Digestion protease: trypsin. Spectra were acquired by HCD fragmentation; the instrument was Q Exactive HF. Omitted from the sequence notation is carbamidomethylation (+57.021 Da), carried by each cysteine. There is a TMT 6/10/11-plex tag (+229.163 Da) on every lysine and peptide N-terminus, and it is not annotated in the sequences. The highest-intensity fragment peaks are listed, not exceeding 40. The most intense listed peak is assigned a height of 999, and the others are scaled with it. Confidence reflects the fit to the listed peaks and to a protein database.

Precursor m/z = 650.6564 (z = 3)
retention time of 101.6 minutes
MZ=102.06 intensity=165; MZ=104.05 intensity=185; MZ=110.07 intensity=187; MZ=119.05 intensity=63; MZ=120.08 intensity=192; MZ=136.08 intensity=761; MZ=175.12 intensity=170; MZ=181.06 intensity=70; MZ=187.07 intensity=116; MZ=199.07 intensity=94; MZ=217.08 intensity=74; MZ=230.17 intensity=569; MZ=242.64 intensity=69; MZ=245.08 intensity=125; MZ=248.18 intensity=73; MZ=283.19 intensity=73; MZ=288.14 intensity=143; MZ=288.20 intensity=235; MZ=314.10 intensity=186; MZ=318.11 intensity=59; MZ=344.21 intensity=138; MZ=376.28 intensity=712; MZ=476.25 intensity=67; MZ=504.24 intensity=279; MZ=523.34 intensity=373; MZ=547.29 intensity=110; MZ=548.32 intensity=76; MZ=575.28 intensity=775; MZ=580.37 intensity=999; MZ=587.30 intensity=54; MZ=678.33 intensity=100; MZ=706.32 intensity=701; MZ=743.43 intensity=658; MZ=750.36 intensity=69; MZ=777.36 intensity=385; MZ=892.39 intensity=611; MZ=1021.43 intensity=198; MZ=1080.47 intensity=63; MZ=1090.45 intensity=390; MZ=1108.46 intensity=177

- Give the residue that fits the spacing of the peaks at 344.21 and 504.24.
  The residue matching the gap of 160.03 is cysteine (C) with carbamidomethylation, residue mass 160.03.

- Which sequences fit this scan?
  NCAMADESVYGFK (confidence 0.99)

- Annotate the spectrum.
  immonium E (102.06); immonium M (104.05); immonium F (120.08); immonium Y (136.08); internal-AD (187.07); internal-ES-H2O (199.07); internal-ES (217.08); tag ion (230.17); internal-DE (245.08); internal-MAD (318.11); b1 (344.21); y1 (376.28); a2 (476.25); b2 (504.24); y2 (523.34); a3 (547.29); b3 (575.28); y3 (580.37); y8^2 (587.30); a4 (678.33); b4 (706.32); y4 (743.43); b5 (777.36); b6 (892.39); b7 (1021.43); a8 (1080.47); b8-H2O (1090.45); b8 (1108.46)

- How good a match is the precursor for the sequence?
  With a calculated m/z of 650.6549, the error comes to +2.3 ppm.

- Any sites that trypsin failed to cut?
  Zero.

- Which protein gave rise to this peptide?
  Titin (Ttn, A2ASS6), residues 2774 to 2786.